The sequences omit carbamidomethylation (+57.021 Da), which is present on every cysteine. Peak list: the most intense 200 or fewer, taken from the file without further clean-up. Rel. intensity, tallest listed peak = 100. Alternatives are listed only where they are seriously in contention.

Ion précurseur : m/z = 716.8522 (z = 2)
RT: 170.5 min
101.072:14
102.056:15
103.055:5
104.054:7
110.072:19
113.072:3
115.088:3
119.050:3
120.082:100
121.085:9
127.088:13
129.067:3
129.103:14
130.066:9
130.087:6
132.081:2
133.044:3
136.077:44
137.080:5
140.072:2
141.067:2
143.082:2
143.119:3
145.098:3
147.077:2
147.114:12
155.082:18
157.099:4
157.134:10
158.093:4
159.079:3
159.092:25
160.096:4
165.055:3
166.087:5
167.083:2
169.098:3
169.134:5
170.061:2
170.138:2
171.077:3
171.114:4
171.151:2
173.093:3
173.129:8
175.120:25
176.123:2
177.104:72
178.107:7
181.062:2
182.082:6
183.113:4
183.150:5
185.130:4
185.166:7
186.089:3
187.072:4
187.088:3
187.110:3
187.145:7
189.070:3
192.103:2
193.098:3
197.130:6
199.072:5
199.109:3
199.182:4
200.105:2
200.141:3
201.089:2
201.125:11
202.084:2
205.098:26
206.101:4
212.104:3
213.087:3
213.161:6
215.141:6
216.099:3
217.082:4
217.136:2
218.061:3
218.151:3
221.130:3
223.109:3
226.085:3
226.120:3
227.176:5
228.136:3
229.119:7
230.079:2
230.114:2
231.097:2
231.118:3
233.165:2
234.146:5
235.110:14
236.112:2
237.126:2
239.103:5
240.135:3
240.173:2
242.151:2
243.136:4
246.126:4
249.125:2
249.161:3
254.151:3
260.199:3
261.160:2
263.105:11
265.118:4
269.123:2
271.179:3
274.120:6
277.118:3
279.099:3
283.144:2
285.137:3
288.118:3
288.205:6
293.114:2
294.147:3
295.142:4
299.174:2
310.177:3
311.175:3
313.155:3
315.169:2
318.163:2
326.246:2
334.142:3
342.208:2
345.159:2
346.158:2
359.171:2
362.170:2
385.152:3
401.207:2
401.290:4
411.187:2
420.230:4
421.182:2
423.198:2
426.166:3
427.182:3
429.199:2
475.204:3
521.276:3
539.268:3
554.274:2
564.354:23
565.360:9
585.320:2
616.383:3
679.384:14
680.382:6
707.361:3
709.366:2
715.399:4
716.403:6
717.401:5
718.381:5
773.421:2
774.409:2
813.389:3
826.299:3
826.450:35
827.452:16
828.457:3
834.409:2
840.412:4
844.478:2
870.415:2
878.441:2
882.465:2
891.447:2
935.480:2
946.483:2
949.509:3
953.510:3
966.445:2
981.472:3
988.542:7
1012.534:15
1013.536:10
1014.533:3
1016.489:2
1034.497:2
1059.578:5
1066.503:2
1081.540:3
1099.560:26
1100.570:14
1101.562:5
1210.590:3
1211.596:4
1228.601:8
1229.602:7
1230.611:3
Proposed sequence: GFESWFDYIIR
ID confidence: almost certain
Modifications: none
Molecular formula: C70H93N15O18
Precursor mass error: +5.3 ppm
Intensity explained: 53%
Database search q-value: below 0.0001
Organism: Candida albicans
Measured neutral mass: 1431.690 Da
Peak identities: {"175.120": "y1", "288.205": "y2", "401.290": "y3", "564.354": "y4", "679.384": "y5", "826.450": "y6", "1012.534": "y7", "1099.560": "y8", "1228.601": "y9", "205.098": "b2", "334.142": "b3", "158.093": "y1-NH3", "271.179": "y2-NH3", "1210.590": "y9-H2O", "187.088": "b2-H2O", "177.104": "a2", "199.072": "int ES-H2O", "199.182": "int II-CO", "217.082": "int ES", "227.176": "int II", "235.110": "int FD-CO", "246.126": "int SW-CO", "249.125": "int FE-CO", "263.105": "int FD", "274.120": "int SW", "277.118": "int FE", "279.099": "int DY", "426.166": "int FDY", "102.056": "imm(E)", "120.082": "imm(F)", "136.077": "imm(Y)", "159.092": "imm(W)", "121.085": "imm(F) 13C", "137.080": "imm(Y) 13C", "160.096": "imm(W) 13C", "176.123": "y1 13C", "178.107": "a2 13C", "206.101": "b2 13C", "236.112": "int FD-CO 13C", "565.360": "y4 13C", "680.382": "y5 13C", "827.452": "y6 13C", "828.457": "y6 13C2", "1013.536": "y7 13C", "1014.533": "y7 13C2", "1100.570": "y8 13C", "1211.596": "y9-H2O 13C", "1229.602": "y9 13C", "1230.611": "y9 13C2"}

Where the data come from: Sample from Candida albicans. Sample conditions: material: isolated mitochondria; extract: FASP trypsin digest. Proteolysis: trypsin. Instrument: LTQ Orbitrap Elite, HCD.